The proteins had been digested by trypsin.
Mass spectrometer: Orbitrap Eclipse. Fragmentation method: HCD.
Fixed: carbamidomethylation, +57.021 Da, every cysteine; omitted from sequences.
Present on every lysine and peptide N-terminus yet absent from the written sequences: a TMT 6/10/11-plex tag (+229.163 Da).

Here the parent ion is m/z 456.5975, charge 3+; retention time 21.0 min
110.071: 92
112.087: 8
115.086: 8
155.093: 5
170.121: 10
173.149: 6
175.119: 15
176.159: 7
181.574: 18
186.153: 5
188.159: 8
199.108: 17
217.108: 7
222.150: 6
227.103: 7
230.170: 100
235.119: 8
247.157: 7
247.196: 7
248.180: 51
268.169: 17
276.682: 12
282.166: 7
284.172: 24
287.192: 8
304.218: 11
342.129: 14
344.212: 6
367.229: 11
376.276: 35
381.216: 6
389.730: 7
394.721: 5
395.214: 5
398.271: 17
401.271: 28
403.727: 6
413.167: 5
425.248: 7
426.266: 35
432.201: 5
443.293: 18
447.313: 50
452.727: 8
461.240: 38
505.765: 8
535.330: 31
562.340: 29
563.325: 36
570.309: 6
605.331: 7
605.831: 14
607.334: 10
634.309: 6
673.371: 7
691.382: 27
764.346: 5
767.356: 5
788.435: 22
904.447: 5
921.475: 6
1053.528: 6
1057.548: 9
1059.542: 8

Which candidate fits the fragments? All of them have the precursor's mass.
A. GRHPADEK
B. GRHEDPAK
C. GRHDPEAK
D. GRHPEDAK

D
Per candidate, the matched b and y ions number 7 for A, 9 for B, 9 for C and 12 for D.

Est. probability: 99%
Peak annotations: imm(H) (110.071), imm(R-NH3) (112.087), int PE-CO (199.108), b2^2+ (222.150), int PE (227.103), tag ion (230.170), int HP (235.119), b3-NH3^2+ (282.166), b1 (287.192), int PED (342.129), y1 (376.276), y5^2+ (394.721), b5-NH3^2+ (395.214), b5^2+ (403.727), int PEDA (413.167), b2-NH3 (426.266), b2 (443.293), y2 (447.313), b6-NH3^2+ (452.727), b6^2+ (461.240), y3 (562.340), b3-NH3 (563.325), y4-H2O (673.371), y4 (691.382), y5 (788.435), b6-NH3 (904.447), b6 (921.475)